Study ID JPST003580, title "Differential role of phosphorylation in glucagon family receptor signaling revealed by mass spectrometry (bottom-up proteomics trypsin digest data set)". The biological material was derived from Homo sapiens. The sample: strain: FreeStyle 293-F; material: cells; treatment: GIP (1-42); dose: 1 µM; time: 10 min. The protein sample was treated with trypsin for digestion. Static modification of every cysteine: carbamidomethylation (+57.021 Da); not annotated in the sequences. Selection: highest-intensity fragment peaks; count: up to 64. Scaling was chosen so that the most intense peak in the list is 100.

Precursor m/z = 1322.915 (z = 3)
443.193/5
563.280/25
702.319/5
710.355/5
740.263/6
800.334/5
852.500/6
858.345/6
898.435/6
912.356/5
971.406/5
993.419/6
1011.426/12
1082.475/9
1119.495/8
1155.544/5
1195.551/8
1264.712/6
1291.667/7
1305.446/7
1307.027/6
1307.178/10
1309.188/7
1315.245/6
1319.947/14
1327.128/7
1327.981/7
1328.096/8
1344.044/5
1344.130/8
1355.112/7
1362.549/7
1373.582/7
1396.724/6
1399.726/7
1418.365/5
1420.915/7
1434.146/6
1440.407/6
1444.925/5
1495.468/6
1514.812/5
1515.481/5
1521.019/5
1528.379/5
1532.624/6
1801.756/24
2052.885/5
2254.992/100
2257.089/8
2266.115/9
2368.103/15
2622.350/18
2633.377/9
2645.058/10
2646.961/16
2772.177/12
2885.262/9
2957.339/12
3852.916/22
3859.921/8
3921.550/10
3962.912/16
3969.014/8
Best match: CWTYETAVALDCEIPNELPYNDYFEYFGPDFK (highly likely, 90%)
PTMs: only the fixed ones
Formula: C184H248N38O57S2
Calculated mass: 3965.7117 Da
Backbone bonds with an ion: 11 of 31
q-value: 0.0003
Protein: Histone deacetylase 2 (HDAC2, Q92769)
Residues: 312-343
Protein's organism: Homo sapiens
Observed mass: 3965.723 Da
Interpreted peaks: 563.280 (y5); 710.355 (y6); 1801.756 (y14); 2254.992 (y18); 2368.103 (y19); 2772.177 (y22); 2885.262 (y23); 740.263 (b5); 912.356 (b7); 1011.426 (b8); 1082.475 (b9); 1195.551 (b10); 2052.885 (b17); 1119.495 (y18-NH3²⁺); 1434.146 (y23-H2O²⁺); 993.419 (b8-H2O)